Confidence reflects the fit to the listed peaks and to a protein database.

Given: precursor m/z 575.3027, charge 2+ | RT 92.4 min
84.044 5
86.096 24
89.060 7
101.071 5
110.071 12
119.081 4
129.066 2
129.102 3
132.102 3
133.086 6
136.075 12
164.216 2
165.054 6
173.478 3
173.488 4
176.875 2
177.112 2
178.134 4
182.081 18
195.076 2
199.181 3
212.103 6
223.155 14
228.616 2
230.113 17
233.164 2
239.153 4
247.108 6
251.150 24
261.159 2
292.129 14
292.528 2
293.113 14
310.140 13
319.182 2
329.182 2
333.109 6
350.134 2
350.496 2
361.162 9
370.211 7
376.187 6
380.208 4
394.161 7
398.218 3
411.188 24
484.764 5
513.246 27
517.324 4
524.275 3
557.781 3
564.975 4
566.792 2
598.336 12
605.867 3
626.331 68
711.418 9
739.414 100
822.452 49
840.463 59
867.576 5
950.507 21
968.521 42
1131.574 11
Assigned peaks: 84.044: imm(Q-NH3), 86.096: imm(L/I), 101.071: imm(Q), 110.071: imm(H), 136.075: imm(Y), 182.081: y1+, 212.103: int(TQ-H2O), 223.155: a2+, 230.113: int(TQ), 233.164: int(LF-CO), 251.150: b2+, 261.159: int(LF), 292.129: y2-H2O+, 293.113: y2-NH3+, 310.140: y2+, 370.211: b6++, 376.187: int(LFD), 380.208: b3-H2O+, 394.161: y3-NH3+, 398.218: b3+, 411.188: y3+, 484.764: b8++, 513.246: b4+, 524.275: y4+, 566.792: prec-NH3++, 598.336: a5+, 626.331: b5+, 711.418: a6+, 739.414: b6+, 822.452: b7-H2O+, 840.463: b7+, 950.507: b8-H2O+, 968.521: b8+
Leading candidate: HLFDIITQY
Assignment confidence: confident, 99%
Not ruled out: nothing close
Elemental formula: C55H80N12O15
Monoisotopic mass: 1148.5866 Da
Precursor error: +3.7 ppm
Cleavages seen: 7 of 8
Source protein: Conserved oligomeric Golgi complex subunit 8 (COG8, Q96MW5)
Taxon: Homo sapiens
Measured neutral mass: 1148.591 Da
Stretches of unproven order: H1-L2

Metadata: Sampled organism(s): Homo sapiens. Sample details: run type: fraction series; strain: SK-N-MC expressing HLA-A*02:01; material: cells; health: Ewing sarcoma; treatment: untreated; extract: HLA class I peptides (bb7.2 immunoprecipitation); fraction: 2. Enzyme: none (no digestion step). The data come from Orbitrap Fusion.